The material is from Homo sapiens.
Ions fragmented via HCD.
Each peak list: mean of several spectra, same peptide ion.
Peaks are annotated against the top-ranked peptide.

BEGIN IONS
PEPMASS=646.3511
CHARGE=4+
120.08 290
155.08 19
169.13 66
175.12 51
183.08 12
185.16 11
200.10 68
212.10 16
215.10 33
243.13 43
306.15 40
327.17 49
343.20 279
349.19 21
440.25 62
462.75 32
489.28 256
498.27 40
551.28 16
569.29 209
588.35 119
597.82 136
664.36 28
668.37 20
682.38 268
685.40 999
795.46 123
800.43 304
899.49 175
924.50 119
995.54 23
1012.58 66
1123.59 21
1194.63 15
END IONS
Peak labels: y1 175.12 | y4 489.28 | y5 588.35 | y6 685.40 | y6++ 343.20 | y7 800.43 | y8 899.49 | y9 1012.58 | b2 155.08 | b4 327.17 | b5 440.25 | b6 569.29 | b7 682.38 | b8 795.46 | b9 924.50 | b10 995.54 | b11 1123.59 | b12 1194.63 | y6-NH3 668.37 | b6-H2O 551.28 | b7-H2O 664.36 | AQ internal 200.10 | VD internal 215.10 | LE internal 243.13 | TGF internal 306.15 | imm. F 120.08
Peptide: PGTALELLEAQAATGFIVDPVSNLR (prob. 99%)
Mods: none
Elemental formula: C115H188N30O37
Calculated mass: 2581.3752 Da
Share of listed intensity explained: 92%
Cleavages seen: 17 of 24
From protein: Desmoplakin (DSP, P15924)
Protein positions: 2285-2309
Protein's organism: Homo sapiens